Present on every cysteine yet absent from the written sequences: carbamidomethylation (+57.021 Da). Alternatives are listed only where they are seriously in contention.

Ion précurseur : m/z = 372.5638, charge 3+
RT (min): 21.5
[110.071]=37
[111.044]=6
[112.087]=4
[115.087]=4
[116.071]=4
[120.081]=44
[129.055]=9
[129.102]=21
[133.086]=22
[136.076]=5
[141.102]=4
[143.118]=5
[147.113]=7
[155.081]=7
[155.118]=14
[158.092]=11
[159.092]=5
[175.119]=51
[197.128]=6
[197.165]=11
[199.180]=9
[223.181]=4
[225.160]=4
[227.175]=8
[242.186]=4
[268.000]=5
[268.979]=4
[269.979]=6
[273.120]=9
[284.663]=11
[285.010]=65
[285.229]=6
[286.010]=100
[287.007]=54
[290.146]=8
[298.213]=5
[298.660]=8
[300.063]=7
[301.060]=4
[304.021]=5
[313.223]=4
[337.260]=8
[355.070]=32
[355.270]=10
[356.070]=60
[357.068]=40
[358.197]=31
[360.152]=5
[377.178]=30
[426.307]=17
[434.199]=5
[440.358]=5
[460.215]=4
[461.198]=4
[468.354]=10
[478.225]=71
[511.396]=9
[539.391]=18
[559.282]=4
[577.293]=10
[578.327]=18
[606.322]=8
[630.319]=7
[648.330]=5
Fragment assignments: 175.12 y1 | 290.15 y2 | 377.18 y3 | 478.23 y4 | 577.29 y5 | 648.33 y6 | 242.19 b2 | 355.27 b3 | 468.35 b4 | 539.39 b5 | 158.09 y1-NH3 | 273.12 y2-NH3 | 360.15 y3-NH3 | 460.22 y4-H2O | 461.20 y4-NH3 | 559.28 y5-H2O | 630.32 y6-H2O | 225.16 b2-NH3 | 337.26 b3-H2O | 440.36 a4 | 511.40 a5 | 298.21 internal LIA | 112.09 imm(R-NH3)
Peptide call: KLLIAVTSDR (prob. 99%)
PTMs: none; Mass error: -1.3 ppm; Bond coverage: 8 of 9; Protein's organism: Drosophila melanogaster; Residues the ladder does not order: K1-L2

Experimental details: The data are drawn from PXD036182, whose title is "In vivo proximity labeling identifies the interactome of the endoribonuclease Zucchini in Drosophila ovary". The sample under study is from Drosophila melanogaster. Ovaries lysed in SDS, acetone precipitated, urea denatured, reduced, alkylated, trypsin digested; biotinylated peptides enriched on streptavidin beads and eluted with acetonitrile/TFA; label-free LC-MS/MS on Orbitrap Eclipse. For digestion, trypsin was used. Data were collected with HCD fragmentation on Orbitrap Eclipse.